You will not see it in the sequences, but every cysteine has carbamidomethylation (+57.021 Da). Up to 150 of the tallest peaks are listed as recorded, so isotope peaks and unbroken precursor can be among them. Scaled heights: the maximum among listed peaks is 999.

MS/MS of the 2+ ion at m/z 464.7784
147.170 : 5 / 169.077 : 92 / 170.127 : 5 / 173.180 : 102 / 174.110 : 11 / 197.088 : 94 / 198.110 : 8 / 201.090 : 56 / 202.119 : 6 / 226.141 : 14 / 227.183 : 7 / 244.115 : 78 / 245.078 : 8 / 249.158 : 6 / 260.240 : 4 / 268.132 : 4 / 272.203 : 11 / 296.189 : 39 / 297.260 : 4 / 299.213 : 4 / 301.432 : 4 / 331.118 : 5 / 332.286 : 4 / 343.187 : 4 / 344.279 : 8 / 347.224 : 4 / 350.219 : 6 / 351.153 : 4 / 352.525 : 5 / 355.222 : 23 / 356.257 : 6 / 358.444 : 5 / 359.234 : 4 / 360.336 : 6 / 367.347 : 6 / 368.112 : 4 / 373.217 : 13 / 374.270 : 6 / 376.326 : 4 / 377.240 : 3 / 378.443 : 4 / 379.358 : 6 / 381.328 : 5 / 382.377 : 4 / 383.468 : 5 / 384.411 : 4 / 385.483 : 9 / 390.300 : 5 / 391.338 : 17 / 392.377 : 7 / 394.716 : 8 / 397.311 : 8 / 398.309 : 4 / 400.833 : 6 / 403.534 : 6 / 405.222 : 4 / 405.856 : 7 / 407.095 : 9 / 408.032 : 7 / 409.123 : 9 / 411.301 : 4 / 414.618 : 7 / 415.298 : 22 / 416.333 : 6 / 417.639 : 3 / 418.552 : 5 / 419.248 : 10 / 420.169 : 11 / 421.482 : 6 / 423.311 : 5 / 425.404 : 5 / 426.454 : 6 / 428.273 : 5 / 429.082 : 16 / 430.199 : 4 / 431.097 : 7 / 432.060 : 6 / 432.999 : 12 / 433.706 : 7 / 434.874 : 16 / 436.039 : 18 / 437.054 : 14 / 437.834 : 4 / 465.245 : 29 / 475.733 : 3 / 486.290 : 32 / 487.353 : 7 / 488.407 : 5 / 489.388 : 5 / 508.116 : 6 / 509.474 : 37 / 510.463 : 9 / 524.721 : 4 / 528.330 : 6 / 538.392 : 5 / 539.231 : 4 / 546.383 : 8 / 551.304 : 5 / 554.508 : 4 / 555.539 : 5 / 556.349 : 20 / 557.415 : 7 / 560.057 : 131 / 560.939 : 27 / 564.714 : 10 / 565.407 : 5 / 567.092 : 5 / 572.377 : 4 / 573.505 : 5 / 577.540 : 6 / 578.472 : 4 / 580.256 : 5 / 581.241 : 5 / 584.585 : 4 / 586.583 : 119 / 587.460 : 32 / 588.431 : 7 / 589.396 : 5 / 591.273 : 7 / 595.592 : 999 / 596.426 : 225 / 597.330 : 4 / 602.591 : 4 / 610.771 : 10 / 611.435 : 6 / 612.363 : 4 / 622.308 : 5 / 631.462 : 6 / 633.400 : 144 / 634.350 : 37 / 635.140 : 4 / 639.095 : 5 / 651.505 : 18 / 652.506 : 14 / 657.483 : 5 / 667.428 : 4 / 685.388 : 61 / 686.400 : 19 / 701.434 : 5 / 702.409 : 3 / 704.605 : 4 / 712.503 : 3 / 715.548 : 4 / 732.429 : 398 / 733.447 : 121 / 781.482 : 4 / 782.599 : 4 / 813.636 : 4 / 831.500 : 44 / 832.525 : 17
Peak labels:
m/z 373.217: y3 +EPK
m/z 486.290: y4 +L
m/z 732.429: y6 +VF
m/z 831.500: y7 +V
m/z 296.189: b3 +PVV
m/z 556.349: b5 +FL
m/z 685.388: b6 +E
m/z 686.400: b6 M+1
Call: PVVFLEPK
P(correct): 0.99
Next best: none
Mods: none
Matched intensity: 17%
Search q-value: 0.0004
Taxon: Mesomycoplasma hyopneumoniae
Observed mass: 927.542 Da
Order not fixed by the main ion series: P7-K8

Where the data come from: The study's record names Mesomycoplasma hyopneumoniae 232 and Mycoplasma feriruminatoris. Experimental condition: strain: 232; material: cells; medium: Hayflick medium without glucose with 0.5% sodium pyruvate; time: 48 h growth. Digestion enzyme: trypsin. Note that the data were acquired on LTQ Orbitrap Velos with CID fragmentation.